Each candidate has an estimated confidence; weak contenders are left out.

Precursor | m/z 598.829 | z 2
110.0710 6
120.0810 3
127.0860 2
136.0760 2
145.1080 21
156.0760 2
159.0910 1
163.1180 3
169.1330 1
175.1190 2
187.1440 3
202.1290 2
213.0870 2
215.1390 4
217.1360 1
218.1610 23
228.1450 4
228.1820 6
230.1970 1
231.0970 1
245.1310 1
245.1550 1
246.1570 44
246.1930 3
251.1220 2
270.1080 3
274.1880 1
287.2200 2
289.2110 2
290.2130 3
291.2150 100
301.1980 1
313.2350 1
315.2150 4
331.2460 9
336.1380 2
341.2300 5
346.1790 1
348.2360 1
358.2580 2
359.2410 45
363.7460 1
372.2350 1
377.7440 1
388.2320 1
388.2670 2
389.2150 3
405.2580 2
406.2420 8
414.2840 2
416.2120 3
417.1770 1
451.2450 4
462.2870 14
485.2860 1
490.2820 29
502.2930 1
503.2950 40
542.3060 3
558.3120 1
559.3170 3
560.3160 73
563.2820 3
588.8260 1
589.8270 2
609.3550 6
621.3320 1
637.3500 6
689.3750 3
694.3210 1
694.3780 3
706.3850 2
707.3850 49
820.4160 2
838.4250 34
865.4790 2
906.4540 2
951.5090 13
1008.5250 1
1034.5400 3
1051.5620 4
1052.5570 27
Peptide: [iTRAQ4plex]-TIMFGPDK[iTRAQ4plex], probability 99%
Monoisotopic mass: 1195.6515 Da | Bond coverage: 7 of 7 | Measured neutral mass: 1195.643 Da
Matched peaks: 291.2150 is y1, 406.2420 is y2, 503.2950 is y3, 560.3160 is y4, 707.3850 is y5, 838.4250 is y6, 951.5090 is y7, 246.1570 is b1, 359.2410 is b2, 490.2820 is b3, 637.3500 is b4, 694.3780 is b5, 906.4540 is b7, 274.1880 is y1-NH3, 388.2320 is y2-H2O, 389.2150 is y2-NH3, 485.2860 is y3-H2O, 542.3060 is y4-H2O, 689.3750 is y5-H2O, 820.4160 is y6-H2O, 341.2300 is b2-H2O, 218.1610 is a1, 331.2460 is a2, 462.2870 is a3, 609.3550 is a4, 589.8270 is prec-H2O++, 213.0870 is internal PD, 217.1360 is internal IM-CO, 245.1310 is internal IM, 270.1080 is internal GPD, 336.1380 is internal MFG, 417.1770 is internal FGPD, 120.0810 is immonium F, 145.1080 is tag ion

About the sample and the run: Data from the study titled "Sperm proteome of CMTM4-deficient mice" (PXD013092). Species sampled: Mus musculus. The sample: material: sperm; itraq mix: Cmtm4 knockout and wild type. enzyme=trypsin. Measurements were performed with Q Exactive as the instrument.